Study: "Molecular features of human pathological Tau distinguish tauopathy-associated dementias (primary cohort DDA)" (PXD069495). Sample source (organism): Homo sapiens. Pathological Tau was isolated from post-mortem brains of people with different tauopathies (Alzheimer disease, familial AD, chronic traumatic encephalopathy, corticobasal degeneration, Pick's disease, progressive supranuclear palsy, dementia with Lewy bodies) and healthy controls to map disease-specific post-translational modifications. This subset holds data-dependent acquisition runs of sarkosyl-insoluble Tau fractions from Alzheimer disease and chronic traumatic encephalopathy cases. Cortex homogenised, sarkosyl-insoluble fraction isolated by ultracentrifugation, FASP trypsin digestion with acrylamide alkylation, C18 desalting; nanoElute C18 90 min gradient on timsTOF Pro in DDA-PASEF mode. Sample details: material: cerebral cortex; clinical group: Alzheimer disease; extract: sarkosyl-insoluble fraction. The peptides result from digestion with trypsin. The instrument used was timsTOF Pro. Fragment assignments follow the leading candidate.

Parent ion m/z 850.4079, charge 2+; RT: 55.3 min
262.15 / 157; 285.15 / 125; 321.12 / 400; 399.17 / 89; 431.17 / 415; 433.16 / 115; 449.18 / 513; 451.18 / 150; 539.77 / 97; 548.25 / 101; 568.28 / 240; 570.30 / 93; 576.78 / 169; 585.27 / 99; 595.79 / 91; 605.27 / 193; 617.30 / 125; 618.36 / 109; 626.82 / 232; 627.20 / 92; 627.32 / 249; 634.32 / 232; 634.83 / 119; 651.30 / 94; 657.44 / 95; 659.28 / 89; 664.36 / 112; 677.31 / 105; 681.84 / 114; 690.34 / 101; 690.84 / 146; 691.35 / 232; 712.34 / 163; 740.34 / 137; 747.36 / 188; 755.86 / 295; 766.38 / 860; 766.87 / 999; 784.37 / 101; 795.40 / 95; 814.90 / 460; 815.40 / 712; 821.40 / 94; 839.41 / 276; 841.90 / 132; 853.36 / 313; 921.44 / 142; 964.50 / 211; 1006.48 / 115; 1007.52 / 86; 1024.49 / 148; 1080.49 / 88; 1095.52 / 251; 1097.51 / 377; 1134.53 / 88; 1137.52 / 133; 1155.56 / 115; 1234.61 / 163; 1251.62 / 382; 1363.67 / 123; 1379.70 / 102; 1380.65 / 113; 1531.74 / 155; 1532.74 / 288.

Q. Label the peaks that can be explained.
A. y3 = 321.12 | y4 = 449.18 | y5 = 548.25 | y6 = 605.27 | y11 = 1097.51 | b6 = 740.34 | b7 = 839.41 | b9 = 1024.49 | b10 = 1095.52 | b11²⁺ = 576.78 | b12 = 1251.62 | b13 = 1379.70 | b13²⁺ = 690.34 | b14²⁺ = 755.86 | b15²⁺ = 784.37 | y4-H2O = 431.17 | y7-NH3 = 659.28 | y11-NH3 = 1080.49 | b3-H2O = 399.17 | b5-H2O = 585.27 | b7-H2O = 821.40 | b9-H2O = 1006.48 | b11-H2O = 1134.53 | b12-NH3 = 1234.61 | b12-H2O²⁺ = 617.30 | b13-NH3²⁺ = 681.84 | b14-NH3²⁺ = 747.36 | precursor-NH3²⁺ = 841.90 | int(VGQ) = 285.15 | b13²⁺ iso1 = 690.84 | b13²⁺ iso2 = 691.35

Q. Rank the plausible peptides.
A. EC(pam)ISVHVGQAGVQMGN
Confidence in the match: almost certain

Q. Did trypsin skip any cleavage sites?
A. No.

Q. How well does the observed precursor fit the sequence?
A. Taking 850.3982 as the calculated m/z, the error equals +11.4 ppm.

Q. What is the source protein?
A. Tubulin alpha-4A chain (TUBA4A, P68366), residues 3 to 18.